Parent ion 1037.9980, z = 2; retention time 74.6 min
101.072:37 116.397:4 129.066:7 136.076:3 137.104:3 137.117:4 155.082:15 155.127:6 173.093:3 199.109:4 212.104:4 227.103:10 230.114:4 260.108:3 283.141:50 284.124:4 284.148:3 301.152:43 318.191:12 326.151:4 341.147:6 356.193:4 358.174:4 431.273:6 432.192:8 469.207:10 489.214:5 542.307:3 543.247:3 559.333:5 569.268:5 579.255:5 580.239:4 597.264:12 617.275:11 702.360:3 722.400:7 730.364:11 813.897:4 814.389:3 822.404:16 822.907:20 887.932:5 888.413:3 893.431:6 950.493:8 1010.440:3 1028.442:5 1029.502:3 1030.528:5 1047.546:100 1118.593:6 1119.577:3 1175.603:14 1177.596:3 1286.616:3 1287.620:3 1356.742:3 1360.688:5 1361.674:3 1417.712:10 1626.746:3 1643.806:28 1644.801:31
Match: ATQMPEGGQGAPPMYQLYK(+8.01) - 99%
PTMs: a heavy SILAC label on K19
Formula: C85[13C]6H139N21[15N]2O28S2
Calculated monoisotopic mass: 2073.9743 Da
Error: +3.4 ppm
Intensity explained: 85%
Bonds covered: 14 of 18
Organism: Homo sapiens
Neutral mass: 2073.981 Da
Order not shown by the fragments: A1-T2, P5-E6, G8-Q9, P13-M14
Marked peaks:
101.072 37 immonium Q
116.397 4 unknown
129.066 7 internal GA
136.076 3 immonium Y
137.104 3 unknown
137.117 4 y1-H2O
155.082 15 b2-H2O
155.127 6 y1
173.093 3 b2
199.109 4 internal PE-CO
212.104 4 internal TQ-H2O
227.103 10 internal PE
230.114 4 internal TQ
260.108 3 internal QM
283.141 50 b3-H2O
284.124 4 b3-NH3
284.148 3 unknown
301.152 43 b3
318.191 12 y2
326.151 4 unknown
341.147 6 internal PEGG
356.193 4 unknown
358.174 4 unknown
431.273 6 y3
432.192 8 b4
469.207 10 internal PEGGQ
489.214 5 internal PPMY
542.307 3 y4-NH3
543.247 3 unknown
559.333 5 y4
569.268 5 unknown
579.255 5 unknown
580.239 4 unknown
597.264 12 unknown
617.275 11 internal PPMYQ
702.360 3 unknown
722.400 7 y5
730.364 11 internal PPMYQL
813.897 4 y15-NH3(2+)
814.389 3 unknown
822.404 16 y15(2+)
822.907 20 y15(2+) isotope
887.932 5 y16(2+)
888.413 3 unknown
893.431 6 unknown
950.493 8 y7
1010.440 3 b11-H2O
1028.442 5 b11
1029.502 3 unknown
1030.528 5 y8-NH3
1047.546 100 y8
1118.593 6 y9
1119.577 3 unknown
1175.603 14 y10
1177.596 3 unknown
1286.616 3 unknown
1287.620 3 unknown
1356.742 3 unknown
1360.688 5 y12
1361.674 3 unknown
1417.712 10 y13
1626.746 3 unknown
1643.806 28 y15
1644.801 31 y15 isotope

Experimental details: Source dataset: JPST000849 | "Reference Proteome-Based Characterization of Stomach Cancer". The sample material stems from Homo sapiens. Quantitative proteomic characterization of stomach (gastric) cancer cell lines using a SILAC-labelled reference proteome as an internal standard. Several gastric cancer cell lines (SNU-1, SNU-5, SNU-16, MKN-45, MKN-74) were analysed with replicates and peptide fractionation. Sample details: strain: SNU-16; material: cells; health: stomach cancer; fraction: fraction 6. The peptides come from proteins digested with trypsin. MS/MS on Q Exactive, fragmentation by HCD.